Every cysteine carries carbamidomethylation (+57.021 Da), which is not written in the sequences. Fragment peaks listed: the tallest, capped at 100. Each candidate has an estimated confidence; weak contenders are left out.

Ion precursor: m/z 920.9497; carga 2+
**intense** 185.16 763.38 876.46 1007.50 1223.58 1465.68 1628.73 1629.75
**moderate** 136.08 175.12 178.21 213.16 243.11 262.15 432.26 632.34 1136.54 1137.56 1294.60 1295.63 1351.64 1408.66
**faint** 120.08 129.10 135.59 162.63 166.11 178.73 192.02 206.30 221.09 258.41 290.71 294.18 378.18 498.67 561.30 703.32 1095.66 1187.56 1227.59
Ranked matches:
  VIYGGGASEMLMAEAVSR	confident, 99%
Chemical formula: C78H129N21O26S2
Theoretical neutral mass: 1839.8859 Da
Mass error: -0.6 ppm
Neutral mass: 1839.885 Da
Order not shown by the fragments: V1-I2, A15-V16
Fragment assignments:
mz,ion
136.08,immonium Y
175.12,y(1)
185.16,a(2)
213.16,b(2)
221.09,YG internal
243.11,GGGA internal
262.15,y(2)
432.26,y(4)
561.30,y(5)
632.34,y(6)
763.38,y(7)
876.46,y(8)
1007.50,y(9)
1136.54,y(10)
1223.58,y(11)
1294.60,y(12)
1351.64,y(13)
1408.66,y(14)
1465.68,y(15)
1628.73,y(16)

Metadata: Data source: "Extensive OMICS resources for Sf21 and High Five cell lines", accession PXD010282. The study's record names Spodoptera frugiperda and Trichoplusia ni. Protease: trypsin. Fragment m/z values are singly charged equivalents where a charge could be assigned, and as recorded otherwise.